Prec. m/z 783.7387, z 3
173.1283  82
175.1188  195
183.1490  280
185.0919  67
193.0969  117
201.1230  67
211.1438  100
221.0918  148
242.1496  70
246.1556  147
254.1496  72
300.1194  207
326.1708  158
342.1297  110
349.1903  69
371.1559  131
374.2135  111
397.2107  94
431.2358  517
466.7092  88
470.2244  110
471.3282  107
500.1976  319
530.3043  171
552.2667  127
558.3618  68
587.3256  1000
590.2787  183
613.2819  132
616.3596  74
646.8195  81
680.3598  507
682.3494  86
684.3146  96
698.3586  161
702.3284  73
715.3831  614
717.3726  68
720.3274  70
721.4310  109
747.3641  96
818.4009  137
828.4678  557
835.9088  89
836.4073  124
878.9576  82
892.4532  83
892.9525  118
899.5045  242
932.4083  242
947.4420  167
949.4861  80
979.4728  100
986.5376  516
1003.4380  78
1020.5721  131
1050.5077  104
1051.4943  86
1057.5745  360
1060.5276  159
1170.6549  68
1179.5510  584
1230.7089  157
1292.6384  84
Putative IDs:
1. KPEDPIPSDAEIASALQGVGQAR, very strong, 99%
Modified residues: none
Precursor mass error: -1.2 ppm
Explained intensity: 71%
Cleavages seen: 16 of 22
Protein: FAD:protein FMN transferase (apbE, Q5LLK1)
Location: 146-168
Species: Ruegeria pomeroyi
Neutral mass: 2348.194 Da
Residues the ladder does not order: K1-D4, P5-I6, P7-D9
Labelled peaks: 175.1188 is y1, 183.1490 is int PI-28, 185.0919 is int PS, 211.1438 is int PI, 242.1496 is int LQ, 246.1556 is y2, 300.1194 is int PSD, 326.1708 is int DPI, 342.1297 is int PED, 371.1559 is int PSDA, 374.2135 is y3, 431.2358 is y4, 470.2244 is b4, 500.1976 is int PSDAE, 530.3043 is y5, 552.2667 is int PEDPI, 587.3256 is y6, 590.2787 is b11^2, 613.2819 is int PSDAEI, 646.8195 is b12^2, 680.3598 is b6, 698.3586 is y7-17, 715.3831 is y7, 828.4678 is y8, 899.5045 is y9, 979.4728 is b9, 986.5376 is y10, 1050.5077 is b10, 1057.5745 is y11, 1170.6549 is y12, 1179.5510 is b11, 1292.6384 is b12
Likely also present: GYVSADKNRPEDAPIGLIPIDAIYSPVKK, 4+, precursor 782.43. Ions: 221.0918 is b2, 471.3282 is y4, 558.3618 is y5, 1020.5721 is y9, 1230.7089 is y11

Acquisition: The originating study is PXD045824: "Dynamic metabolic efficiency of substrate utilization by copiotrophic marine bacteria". Species in the dataset: Alteromonas macleodii and Ruegeria pomeroyi DSS-3. Sample details: strain: DSS-3; material: cells; medium: acetate. Proteins were digested with trypsin. Spectra from Orbitrap Fusion.